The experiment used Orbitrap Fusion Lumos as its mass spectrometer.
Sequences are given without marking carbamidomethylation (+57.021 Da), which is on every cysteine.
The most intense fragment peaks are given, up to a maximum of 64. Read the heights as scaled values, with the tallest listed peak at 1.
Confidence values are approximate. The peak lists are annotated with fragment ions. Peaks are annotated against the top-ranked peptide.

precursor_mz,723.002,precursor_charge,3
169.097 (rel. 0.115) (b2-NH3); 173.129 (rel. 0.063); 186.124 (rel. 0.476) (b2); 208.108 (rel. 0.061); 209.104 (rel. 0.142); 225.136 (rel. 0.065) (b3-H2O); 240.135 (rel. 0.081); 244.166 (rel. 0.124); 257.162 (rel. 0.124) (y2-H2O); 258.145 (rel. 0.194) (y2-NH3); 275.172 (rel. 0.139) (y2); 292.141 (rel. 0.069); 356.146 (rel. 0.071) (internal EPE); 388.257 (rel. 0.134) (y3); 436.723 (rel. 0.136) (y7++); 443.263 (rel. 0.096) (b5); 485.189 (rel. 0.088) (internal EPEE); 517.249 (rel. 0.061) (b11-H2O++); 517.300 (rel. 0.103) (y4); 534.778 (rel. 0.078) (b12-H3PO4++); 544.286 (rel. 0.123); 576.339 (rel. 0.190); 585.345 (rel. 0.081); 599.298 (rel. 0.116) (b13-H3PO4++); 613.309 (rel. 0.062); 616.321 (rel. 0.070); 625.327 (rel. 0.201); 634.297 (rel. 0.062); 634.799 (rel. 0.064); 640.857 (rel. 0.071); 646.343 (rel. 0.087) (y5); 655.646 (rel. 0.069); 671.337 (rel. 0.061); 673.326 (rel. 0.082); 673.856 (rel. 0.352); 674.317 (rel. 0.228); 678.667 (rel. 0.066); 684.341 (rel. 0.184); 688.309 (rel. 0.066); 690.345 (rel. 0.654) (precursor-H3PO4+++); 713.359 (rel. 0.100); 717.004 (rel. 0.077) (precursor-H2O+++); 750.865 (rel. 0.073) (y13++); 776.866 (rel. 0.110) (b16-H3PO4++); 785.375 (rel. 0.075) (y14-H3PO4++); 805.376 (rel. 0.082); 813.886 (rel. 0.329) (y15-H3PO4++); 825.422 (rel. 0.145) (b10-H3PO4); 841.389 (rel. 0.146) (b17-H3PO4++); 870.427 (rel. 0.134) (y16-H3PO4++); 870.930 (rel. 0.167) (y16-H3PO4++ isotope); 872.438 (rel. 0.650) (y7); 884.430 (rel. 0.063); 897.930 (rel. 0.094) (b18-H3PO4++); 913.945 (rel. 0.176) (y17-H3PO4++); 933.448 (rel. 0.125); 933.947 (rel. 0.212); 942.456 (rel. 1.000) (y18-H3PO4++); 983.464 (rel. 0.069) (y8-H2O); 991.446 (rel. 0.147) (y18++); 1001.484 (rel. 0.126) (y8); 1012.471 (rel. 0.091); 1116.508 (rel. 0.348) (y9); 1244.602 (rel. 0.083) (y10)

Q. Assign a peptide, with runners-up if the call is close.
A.
- GKGSLGS[Phospho]QGAKDEPEEELQK - almost certain

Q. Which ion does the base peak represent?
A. The peak at m/z 942.456 is assigned to y18-H3PO4++, which represents the last 18 residues (GSLGSQGAKDEPEEELQK), charge 2+ after loss of phosphoric acid.